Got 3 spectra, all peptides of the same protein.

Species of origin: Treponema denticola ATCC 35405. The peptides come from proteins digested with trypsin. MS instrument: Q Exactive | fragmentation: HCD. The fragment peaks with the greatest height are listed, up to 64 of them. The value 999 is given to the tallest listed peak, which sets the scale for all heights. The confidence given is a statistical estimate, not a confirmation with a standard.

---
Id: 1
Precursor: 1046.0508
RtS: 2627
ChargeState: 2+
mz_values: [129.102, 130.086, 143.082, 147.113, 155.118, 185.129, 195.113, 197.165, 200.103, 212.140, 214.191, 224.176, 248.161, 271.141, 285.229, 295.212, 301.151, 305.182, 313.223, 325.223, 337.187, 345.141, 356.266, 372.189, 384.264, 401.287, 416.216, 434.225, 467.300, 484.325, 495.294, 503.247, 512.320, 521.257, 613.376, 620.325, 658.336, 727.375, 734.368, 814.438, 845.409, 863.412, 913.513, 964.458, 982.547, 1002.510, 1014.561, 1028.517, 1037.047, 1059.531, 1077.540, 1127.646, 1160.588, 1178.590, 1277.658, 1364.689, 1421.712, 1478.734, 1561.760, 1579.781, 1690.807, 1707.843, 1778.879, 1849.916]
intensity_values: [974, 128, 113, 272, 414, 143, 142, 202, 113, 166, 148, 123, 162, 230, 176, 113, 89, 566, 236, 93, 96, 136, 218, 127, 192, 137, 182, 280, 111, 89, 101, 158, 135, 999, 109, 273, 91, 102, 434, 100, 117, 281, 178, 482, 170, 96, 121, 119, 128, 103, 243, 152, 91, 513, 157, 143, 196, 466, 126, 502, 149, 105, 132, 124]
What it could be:
* KIAAQTGGSVTLTENVSEGTK: high, 99%
Explained peaks: y_5 = 521.257 | y_1-H2O = 129.102 | y_3 = 305.182 | y_11 = 1178.590 | y_16 = 1579.781 | y_9 = 964.458 | y_15 = 1478.734 | y_7 = 734.368 | y_8 = 863.412 | y_4 = 434.225 | y_6 = 620.325 | y_1 = 147.113 | y_10 = 1077.540 | b_3 = 313.223 | int AAQ = 271.141 | a_4 = 356.266 | y_14 = 1421.712 | b_4 = 384.264 | y_4-H2O = 416.216 | b_10 = 913.513 | a_3 = 285.229 | y_2 = 248.161 | y_5-H2O = 503.247 | y_12 = 1277.658 | b_12 = 1127.646 | y_17-NH3 = 1690.807 | a_2 = 214.191 | int IA = 185.129 | y_13 = 1364.689 | int TEN = 345.141 | b_5 = 512.320 | y_18 = 1778.879 | y_1-NH3 = 130.086 | precursor-H2O++ = 1037.047 | int AAQT = 372.189 | y_16-H2O = 1561.760 | y_19 = 1849.916 | b_2-H2O = 224.176 | b_11 = 1014.561 | y_8-H2O = 845.409 | b_3-H2O = 295.212 | int AQ = 200.103 | int AA = 143.082 | y_17 = 1707.843 | y_10-H2O = 1059.531 | b_5-NH3 = 495.294 | b_9 = 814.438 | y_11-H2O = 1160.588 | int AQT = 301.151 | a_5 = 484.325

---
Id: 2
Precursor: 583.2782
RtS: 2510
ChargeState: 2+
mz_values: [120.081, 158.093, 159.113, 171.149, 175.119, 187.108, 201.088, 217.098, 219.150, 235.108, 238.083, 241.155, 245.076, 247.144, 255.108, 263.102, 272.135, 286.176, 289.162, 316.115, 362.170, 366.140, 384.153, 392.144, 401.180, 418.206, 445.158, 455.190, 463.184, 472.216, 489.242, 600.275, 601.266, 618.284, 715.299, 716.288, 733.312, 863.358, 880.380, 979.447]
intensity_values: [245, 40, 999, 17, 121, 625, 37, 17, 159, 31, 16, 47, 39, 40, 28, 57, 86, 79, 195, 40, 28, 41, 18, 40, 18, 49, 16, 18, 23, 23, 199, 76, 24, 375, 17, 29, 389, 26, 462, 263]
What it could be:
* SVVFDEAENR: high, 99%
Explained peaks: a_2 = 159.113 | b_2 = 187.108 | y_7 = 880.380 | y_6 = 733.312 | y_5 = 618.284 | y_8 = 979.447 | imm. F = 120.081 | y_4 = 489.242 | y_2 = 289.162 | int VF-CO = 219.150 | y_1 = 175.119 | y_2-NH3 = 272.135 | b_3 = 286.176 | y_5-H2O = 600.275 | int FD = 263.102 | y_3 = 418.206 | int VF = 247.144 | y_1-NH3 = 158.093 | int FDE = 392.144 | int DEA = 316.115 | int DE = 245.076 | int EA = 201.088 | int FD-CO = 235.108 | y_6-NH3 = 716.288 | int VFD = 362.170 | y_7-NH3 = 863.358 | y_4-NH3 = 472.216 | int FDEA = 463.184 | y_3-NH3 = 401.180 | y_6-H2O = 715.299 | int DEAE = 445.158

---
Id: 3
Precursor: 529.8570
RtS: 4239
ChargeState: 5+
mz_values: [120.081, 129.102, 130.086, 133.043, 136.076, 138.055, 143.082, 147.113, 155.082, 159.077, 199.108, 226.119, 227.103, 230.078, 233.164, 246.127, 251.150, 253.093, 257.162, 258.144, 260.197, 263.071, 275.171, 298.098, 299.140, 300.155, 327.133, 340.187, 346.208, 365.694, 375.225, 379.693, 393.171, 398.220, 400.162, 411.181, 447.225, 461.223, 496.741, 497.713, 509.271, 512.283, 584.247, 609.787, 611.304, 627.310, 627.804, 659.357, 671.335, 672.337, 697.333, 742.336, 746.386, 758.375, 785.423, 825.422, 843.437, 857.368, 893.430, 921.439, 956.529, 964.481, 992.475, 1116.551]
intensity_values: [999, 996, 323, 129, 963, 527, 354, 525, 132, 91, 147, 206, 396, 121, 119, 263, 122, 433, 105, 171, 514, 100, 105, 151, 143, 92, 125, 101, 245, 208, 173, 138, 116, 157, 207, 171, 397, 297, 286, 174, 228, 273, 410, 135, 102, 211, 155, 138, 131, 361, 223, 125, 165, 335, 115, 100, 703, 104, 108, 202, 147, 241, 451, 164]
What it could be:
* AAM[+15.9949]DNADKDAIFLHC[+57.0215]LPSFHDLK: high, 99%
Explained peaks: imm. F = 120.081 | y_1-H2O = 129.102 | y_7 = 843.437 | y_1 = 147.113 | y_2 = 260.197 | int PSFHD = 584.247 | int DAIF = 447.225 | b_2 = 143.082 | y_1-NH3 = 130.086 | y_4 = 512.283 | int PSFHDL = 697.333 | y_10++ = 627.310 | int FHD = 400.162 | b_3-CH4SO = 226.119 | y_3 = 375.225 | int LHC[+57.0215] = 411.181 | y_6 = 746.386 | y_9 = 1116.551 | int FLH = 398.220 | y_8 = 956.529 | y_5 = 659.357 | imm. C(cam) = 133.043 | y_7-H2O = 825.422 | int DAI = 300.155

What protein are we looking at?
Ornithine carbamoyltransferase, catabolic (arcB, Q73P70).

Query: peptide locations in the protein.
KIAAQTGGSVTLTENVSEGTK (211-231), AAMDNADKDAIFLHCLPSFHDLK (266-288), SVVFDEAENR (316-325).

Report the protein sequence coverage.
54 of 338 residues (16%).